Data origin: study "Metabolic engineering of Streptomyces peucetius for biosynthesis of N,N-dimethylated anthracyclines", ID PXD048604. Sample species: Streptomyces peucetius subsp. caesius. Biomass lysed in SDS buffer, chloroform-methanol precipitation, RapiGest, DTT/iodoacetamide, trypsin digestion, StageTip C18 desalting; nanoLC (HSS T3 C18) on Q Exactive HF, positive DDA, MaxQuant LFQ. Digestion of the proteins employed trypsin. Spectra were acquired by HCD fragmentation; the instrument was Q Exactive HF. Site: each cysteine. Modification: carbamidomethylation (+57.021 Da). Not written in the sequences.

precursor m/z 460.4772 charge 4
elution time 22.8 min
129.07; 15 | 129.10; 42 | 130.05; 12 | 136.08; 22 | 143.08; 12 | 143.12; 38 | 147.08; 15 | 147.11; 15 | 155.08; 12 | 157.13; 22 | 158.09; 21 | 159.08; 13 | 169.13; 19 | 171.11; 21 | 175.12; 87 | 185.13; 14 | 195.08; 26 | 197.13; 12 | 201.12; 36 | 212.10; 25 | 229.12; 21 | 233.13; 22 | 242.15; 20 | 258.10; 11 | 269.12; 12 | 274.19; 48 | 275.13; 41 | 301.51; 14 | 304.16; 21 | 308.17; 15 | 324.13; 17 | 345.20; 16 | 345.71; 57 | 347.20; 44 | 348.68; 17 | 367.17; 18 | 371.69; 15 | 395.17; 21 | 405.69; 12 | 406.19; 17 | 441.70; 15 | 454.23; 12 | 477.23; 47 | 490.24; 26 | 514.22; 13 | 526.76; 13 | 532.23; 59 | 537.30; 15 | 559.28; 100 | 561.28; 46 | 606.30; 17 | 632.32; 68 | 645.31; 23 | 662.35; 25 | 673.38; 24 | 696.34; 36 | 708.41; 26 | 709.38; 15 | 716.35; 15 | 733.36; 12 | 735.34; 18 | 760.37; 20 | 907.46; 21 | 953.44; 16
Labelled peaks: 175.12 [y1 +R]; 347.20 [y3 +TA]; 559.28 [y5 +PD]; 696.34 [y6 +H]; 348.68 [y6^2]; 406.19 [y7^2 +D]; 441.70 [y8^2 +A]; 953.44 [y9 +A]; 477.23 [y9^2]; 526.76 [y10^2 +V]; 275.13 [b2 +HH]; 532.23 [b5 +GEA]; 645.31 [b6 +I]; 716.35 [b7 +A]; 158.09 [y1-17]; 514.22 [b5-18]; 242.15 [internal AAV]; 324.13 [internal HGE]; 395.17 [internal HGEA]
Assignment: HHGEAIAAVAADHPDTAR
Estimated confidence: confident, 99%
Mods: none | Molecular formula: C77H119N27O26 | Calculated mass: 1837.8820 Da | Precursor mass error: -1.2 ppm | Explained intensity: 38% | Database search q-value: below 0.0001 | Taxon: Streptomyces peucetius | Precursor neutral mass: 1837.880 Da